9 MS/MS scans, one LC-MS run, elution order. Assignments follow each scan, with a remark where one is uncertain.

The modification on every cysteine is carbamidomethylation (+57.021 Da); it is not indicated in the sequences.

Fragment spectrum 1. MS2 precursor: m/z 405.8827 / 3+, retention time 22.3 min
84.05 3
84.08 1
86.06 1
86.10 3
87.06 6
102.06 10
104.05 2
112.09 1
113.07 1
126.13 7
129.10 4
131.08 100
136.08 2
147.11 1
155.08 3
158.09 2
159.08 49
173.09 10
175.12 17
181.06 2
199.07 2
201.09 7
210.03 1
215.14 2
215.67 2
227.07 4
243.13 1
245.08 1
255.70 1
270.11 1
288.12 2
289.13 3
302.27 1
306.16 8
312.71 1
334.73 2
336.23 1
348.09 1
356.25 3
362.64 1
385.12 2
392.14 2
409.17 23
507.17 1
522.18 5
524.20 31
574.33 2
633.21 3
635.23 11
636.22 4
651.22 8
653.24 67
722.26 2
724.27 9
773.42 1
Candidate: AELEAQAAERK [probable]
Mass error: +0.6 ppm
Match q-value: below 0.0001
Assigned peaks: 147.11 -> y(1), 574.33 -> y(5), 773.42 -> y(7), 201.09 -> b(2), 129.10 -> y(1)-H2O, 173.09 -> a(2), 84.05 -> E-H2O immonium, 84.08 -> K-NH3 immonium, 86.10 -> L/I immonium, 102.06 -> E immonium, 112.09 -> R-NH3 immonium

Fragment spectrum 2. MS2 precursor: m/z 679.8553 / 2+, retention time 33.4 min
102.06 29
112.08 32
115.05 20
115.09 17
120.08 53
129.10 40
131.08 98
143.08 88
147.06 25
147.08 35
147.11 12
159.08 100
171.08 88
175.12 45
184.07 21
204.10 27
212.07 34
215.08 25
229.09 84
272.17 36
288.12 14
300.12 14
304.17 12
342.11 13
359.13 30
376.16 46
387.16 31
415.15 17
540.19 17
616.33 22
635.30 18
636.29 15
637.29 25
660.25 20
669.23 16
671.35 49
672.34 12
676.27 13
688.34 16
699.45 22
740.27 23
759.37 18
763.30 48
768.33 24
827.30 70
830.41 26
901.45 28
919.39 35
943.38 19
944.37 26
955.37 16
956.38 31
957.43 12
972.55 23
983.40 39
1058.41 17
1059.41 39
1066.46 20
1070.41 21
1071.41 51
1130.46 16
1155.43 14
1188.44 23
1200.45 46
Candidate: RDDGTDVVVVQR [probable]
Mass error: +0.8 ppm
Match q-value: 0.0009
Assigned peaks: 175.12 -> y(1), 699.45 -> y(6), 972.55 -> y(9), 387.16 -> b(3), 660.25 -> b(6), 671.35 -> precursor-NH3 2+
Further peaks fit a co-eluting peptide: TTTGVAAAAAAEGGGR (2+), giving 688.34 -> y(8), 759.37 -> y(9), 830.41 -> y(10), 901.45 -> y(11)

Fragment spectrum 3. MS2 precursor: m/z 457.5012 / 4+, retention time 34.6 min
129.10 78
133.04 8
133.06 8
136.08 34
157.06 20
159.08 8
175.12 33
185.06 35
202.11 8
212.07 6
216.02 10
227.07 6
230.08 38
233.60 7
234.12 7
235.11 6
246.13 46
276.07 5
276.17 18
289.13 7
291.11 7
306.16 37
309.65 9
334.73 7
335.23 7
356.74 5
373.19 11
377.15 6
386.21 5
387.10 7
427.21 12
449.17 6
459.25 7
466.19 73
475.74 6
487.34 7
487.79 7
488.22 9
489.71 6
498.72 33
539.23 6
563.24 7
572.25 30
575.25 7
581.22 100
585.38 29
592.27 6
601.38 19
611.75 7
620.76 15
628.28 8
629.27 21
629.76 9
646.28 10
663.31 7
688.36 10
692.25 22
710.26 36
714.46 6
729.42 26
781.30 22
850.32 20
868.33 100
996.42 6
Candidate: SKGHSLQDPYLNALRK [probable]
Mass error: -2.3 ppm
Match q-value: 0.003
Assigned peaks: 487.34 -> y(4), 601.38 -> y(5), 714.46 -> y(6), 487.79 -> y(8) 2+, 427.21 -> b(8) 2+, 475.74 -> b(9) 2+, 129.10 -> y(1)-H2O, 136.08 -> Y immonium

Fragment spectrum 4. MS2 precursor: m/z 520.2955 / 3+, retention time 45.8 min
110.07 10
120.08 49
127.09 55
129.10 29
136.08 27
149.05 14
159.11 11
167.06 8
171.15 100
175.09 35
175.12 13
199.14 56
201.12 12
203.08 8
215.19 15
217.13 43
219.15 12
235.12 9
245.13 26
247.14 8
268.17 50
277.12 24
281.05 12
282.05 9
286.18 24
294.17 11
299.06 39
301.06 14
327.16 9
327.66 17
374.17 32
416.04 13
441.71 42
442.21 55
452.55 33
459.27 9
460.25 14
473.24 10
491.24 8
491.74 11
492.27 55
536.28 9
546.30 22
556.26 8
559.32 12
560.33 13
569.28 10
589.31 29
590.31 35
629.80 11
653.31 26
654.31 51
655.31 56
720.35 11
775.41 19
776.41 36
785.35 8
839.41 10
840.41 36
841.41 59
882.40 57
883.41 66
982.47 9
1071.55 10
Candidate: VFIKPGSGNISINGR [probable]
Mass error: +1.2 ppm
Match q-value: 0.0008
Assigned peaks: 175.12 -> y(1), 459.27 -> y(4), 546.30 -> y(5), 1071.55 -> y(11), 536.28 -> y(11) 2+, 247.14 -> b(2), 219.15 -> a(2), 120.08 -> F immonium

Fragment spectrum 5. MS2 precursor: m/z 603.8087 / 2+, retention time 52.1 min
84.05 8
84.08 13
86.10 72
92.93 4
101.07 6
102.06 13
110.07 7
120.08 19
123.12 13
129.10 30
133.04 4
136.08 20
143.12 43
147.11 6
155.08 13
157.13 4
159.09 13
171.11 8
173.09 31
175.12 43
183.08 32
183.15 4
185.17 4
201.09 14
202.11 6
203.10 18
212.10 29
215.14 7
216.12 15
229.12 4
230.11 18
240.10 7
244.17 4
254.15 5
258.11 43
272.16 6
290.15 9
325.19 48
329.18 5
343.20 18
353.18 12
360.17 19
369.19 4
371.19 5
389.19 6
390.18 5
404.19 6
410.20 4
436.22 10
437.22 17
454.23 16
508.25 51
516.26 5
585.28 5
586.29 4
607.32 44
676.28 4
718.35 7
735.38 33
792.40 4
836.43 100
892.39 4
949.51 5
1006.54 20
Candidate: EAGITQVAFDR [confident]
Mass error: -1.0 ppm
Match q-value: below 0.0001
Assigned peaks: 175.12 -> y(1), 290.15 -> y(2), 437.22 -> y(3), 508.25 -> y(4), 607.32 -> y(5), 735.38 -> y(6), 836.43 -> y(7), 949.51 -> y(8), 1006.54 -> y(9), 201.09 -> b(2), 258.11 -> b(3), 371.19 -> b(4), 718.35 -> y(6)-NH3, 410.20 -> y(7)-NH3 2+, 183.08 -> b(2)-H2O, 240.10 -> b(3)-H2O, 353.18 -> b(4)-H2O, 454.23 -> b(5)-H2O, 102.06 -> a(1), 173.09 -> a(2), 230.11 -> a(3), 343.20 -> a(4), 143.12 -> int GI-CO, 171.11 -> int GI, 215.14 -> int IT, 254.15 -> int GIT-H2O, 272.16 -> int GIT, 329.18 -> int TQV, 84.05 -> E-H2O immonium, 86.10 -> L/I immonium, 101.07 -> Q immonium, 120.08 -> F immonium

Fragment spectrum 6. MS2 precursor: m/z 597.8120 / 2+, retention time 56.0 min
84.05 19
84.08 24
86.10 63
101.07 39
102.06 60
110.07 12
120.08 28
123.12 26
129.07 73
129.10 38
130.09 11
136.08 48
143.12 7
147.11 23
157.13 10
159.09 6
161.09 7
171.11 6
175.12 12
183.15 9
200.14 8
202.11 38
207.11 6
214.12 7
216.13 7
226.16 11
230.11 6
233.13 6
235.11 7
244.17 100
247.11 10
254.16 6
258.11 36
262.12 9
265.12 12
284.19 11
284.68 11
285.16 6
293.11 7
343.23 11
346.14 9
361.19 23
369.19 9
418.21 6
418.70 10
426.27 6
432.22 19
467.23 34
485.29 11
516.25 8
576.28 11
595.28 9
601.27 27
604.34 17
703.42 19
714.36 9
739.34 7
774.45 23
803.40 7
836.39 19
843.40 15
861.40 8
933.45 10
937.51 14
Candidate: GAEYAVNFVPK [confident]
Mass error: +1.1 ppm
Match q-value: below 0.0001
Assigned peaks: 147.11 -> y(1), 244.17 -> y(2), 343.23 -> y(3), 604.34 -> y(5), 703.42 -> y(6), 774.45 -> y(7), 937.51 -> y(8), 129.07 -> b(2), 258.11 -> b(3), 129.10 -> y(1)-H2O, 130.09 -> y(1)-NH3, 226.16 -> y(2)-H2O, 933.45 -> b(9)-H2O, 101.07 -> a(2), 230.11 -> a(3), 285.16 -> int AVN, 361.19 -> int VNF, 432.22 -> int AVNF, 84.05 -> E-H2O immonium, 84.08 -> K-NH3 immonium, 102.06 -> E immonium, 120.08 -> F immonium, 136.08 -> Y immonium

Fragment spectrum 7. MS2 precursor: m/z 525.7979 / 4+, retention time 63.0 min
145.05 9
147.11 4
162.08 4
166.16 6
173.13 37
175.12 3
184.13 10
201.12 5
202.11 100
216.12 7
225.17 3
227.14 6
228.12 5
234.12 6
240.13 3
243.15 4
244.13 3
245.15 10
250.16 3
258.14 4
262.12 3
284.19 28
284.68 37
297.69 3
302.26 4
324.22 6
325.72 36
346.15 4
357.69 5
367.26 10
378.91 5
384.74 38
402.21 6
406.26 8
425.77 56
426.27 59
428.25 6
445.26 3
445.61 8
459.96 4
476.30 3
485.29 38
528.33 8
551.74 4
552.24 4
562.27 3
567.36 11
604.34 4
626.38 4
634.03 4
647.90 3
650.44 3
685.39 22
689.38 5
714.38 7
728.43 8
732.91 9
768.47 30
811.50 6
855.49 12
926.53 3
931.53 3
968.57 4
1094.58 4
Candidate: SINFEKLVDKAPEQVIQK(me) [unlikely]; alternatively SINFEKLVDKAPE(me)QVIQK [unlikely]; alternatively SINFEKLVDK(me)APEQVIQK [unlikely]
Too few site-determining ions to place the modification firmly.
Assigned peaks, taking the likeliest candidate: 855.49 -> y(7), 428.25 -> y(7) 2+, 926.53 -> y(8), 634.03 -> y(16) 3+, 201.12 -> b(2), 931.53 -> b(8), 173.13 -> a(2)

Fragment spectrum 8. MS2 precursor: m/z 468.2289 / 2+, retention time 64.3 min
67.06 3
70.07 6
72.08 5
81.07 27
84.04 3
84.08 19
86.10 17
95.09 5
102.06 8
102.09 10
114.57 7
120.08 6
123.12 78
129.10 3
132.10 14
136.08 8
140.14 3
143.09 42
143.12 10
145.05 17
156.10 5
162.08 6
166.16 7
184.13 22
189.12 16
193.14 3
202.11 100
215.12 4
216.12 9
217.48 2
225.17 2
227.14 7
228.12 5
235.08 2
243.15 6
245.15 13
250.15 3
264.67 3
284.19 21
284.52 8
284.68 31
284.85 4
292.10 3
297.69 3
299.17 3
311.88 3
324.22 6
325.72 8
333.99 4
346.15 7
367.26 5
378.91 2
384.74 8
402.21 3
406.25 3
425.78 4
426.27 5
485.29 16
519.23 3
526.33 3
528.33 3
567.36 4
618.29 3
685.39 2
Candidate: SM(ox)GLNVEGL [probable]
Mass error: +0.3 ppm
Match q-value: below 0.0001
Assigned peaks: 132.10 -> y(1), 189.12 -> y(2), 235.08 -> b(2), 292.10 -> b(3), 519.23 -> b(5), 618.29 -> b(6), 72.08 -> V immonium, 84.04 -> E-H2O immonium, 86.10 -> L/I immonium, 102.06 -> E immonium

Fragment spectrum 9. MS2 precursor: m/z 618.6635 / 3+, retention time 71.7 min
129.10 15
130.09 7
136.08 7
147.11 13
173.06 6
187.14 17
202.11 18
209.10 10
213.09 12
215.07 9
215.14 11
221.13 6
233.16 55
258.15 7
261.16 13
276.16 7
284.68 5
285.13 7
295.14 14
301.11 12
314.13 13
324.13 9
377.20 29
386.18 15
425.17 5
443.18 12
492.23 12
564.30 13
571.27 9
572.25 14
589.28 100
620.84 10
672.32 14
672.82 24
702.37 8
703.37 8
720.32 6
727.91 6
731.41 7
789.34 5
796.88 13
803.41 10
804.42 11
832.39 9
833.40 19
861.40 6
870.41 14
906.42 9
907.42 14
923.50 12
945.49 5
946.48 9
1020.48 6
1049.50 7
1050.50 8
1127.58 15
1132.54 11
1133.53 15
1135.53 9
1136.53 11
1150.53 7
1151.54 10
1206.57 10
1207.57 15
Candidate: GDQVTLIGFGTFSVKER [probable]
Mass error: +0.2 ppm
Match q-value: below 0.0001
Assigned peaks: 923.50 -> y(8), 1127.58 -> y(10), 564.30 -> y(10) 2+, 620.84 -> y(11) 2+, 727.91 -> y(13) 2+, 173.06 -> b(2), 301.11 -> b(3)

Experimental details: Digestion: trypsin. Run on Q Exactive HF-X, fragmented with HCD.